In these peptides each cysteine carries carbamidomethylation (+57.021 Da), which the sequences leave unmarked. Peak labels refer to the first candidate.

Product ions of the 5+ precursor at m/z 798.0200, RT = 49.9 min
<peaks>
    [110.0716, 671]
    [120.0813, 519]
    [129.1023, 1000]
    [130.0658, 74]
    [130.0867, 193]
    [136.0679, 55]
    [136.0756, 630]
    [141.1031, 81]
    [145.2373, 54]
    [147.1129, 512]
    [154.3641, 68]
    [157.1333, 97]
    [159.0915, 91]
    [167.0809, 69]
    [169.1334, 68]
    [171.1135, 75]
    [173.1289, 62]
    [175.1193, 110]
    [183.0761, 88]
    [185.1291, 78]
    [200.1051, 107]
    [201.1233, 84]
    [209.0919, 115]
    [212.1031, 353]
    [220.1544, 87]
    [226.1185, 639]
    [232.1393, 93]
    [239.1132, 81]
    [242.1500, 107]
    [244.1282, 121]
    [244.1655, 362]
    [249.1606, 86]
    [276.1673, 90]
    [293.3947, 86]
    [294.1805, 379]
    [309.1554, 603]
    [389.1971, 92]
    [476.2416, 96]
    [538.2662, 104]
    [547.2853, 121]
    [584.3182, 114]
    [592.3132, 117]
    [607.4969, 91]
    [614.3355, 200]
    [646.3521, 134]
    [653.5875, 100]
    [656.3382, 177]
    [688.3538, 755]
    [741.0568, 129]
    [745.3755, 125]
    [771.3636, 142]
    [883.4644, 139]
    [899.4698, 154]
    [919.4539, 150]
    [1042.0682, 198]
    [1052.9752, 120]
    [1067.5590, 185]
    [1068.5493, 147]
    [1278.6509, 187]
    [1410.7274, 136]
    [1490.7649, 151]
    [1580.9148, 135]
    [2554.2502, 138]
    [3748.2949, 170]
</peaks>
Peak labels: {"y1": 147.1129, "y2": 294.1805, "y5": 656.3382, "y6": 771.3636, "y7": 899.4698, "y9": 1067.5590, "y11": 1278.6509, "y12++": 688.3538, "y13++": 745.3755, "y15++": 883.4644, "b2": 244.1282, "b5": 614.3355, "b20++": 1042.0682, "y1-H2O": 129.1023, "y1-NH3": 130.0867, "b2-H2O": 226.1185, "b11-NH3++": 592.3132, "internal-AL-CO": 157.1333, "internal-LG": 171.1135, "internal-SI-CO": 173.1289, "internal-AL": 185.1291, "internal-SI": 201.1233, "internal-NP": 212.1031, "internal-ALG": 242.1500, "internal-NPP": 309.1554, "imm H": 110.0716, "imm F": 120.0813, "imm Y": 136.0756}
Call: DKQNKPTGFALGSIEGRVAIHYINPPNPAKDNFTFK isolated at M+1 - 90%
Modified residues: none | Theoretical neutral mass: 3984.0646 Da | Matched intensity: 68% | Cleavages seen: 13 of 35 | Source protein: mRNA export factor RAE1 (RAE1, P78406) | Protein positions: 223-258 | Observed mass: 3985.064 Da (M+1 peak) | Stretches of unproven order: D1-K2, Q3-K5, P6-I20, Y22-I23, P26-N27, P28-A29, N32-T34

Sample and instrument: Sample source (organism): Homo sapiens. For digestion, trypsin was used. Note that fragmentation was by HCD.